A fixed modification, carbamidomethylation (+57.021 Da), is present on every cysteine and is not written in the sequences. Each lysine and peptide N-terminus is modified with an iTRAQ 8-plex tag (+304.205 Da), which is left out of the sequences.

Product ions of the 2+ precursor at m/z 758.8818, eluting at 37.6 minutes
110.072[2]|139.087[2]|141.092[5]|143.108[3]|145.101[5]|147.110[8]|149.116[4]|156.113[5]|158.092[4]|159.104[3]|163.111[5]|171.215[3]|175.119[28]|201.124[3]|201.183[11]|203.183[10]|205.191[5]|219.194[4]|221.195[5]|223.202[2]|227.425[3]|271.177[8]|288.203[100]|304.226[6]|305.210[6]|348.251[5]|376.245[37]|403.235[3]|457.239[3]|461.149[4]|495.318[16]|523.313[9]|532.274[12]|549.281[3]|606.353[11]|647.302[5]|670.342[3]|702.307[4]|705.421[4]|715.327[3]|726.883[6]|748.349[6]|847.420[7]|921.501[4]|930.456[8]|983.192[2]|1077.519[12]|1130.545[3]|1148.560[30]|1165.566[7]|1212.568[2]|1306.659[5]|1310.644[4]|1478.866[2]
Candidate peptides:
* AFM[+15.9949]VTDEDIR [0.99]
PTMs: oxidation on M3 | Formula: C58[13C]7H105N16[15N]O22S | Share of listed intensity explained: 66% | Backbone bonds with an ion: 9 of 9 | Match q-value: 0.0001 | Source protein: Methyl-CpG binding domain protein 3 (MBD3, A0A452FYC6) | Residues: 217-226 | Order not shown by the fragments: none
Peaks accounted for:
  158.09 y1-NH3
  175.12 y1
  201.12 int. VT
  271.18 y2-NH3
  288.20 y2
  348.25 a1
  376.25 b1
  403.24 y3
  461.15 int. TDED
  495.32 a2
  523.31 b2
  532.27 y4
  606.35 b3-CH4SO
  647.30 y5
  670.34 b3
  705.42 b4-CH4SO
  726.88 prec-CH4SO(2+)
  748.35 y6
  847.42 y7
  921.50 b6-CH4SO
  930.46 y8-CH4SO
  1077.52 y9-CH4SO
  1165.57 b8-CH4SO

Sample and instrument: Species sampled: Capra hircus. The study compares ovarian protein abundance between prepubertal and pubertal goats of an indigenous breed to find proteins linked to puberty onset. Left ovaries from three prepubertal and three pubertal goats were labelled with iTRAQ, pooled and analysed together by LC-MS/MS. Experimental condition: strain: Anhui white goat; material: ovary; itraq mix: prepubertal and pubertal ovaries. The protease here was trypsin. Tandem mass spectra were obtained on Q Exactive HF.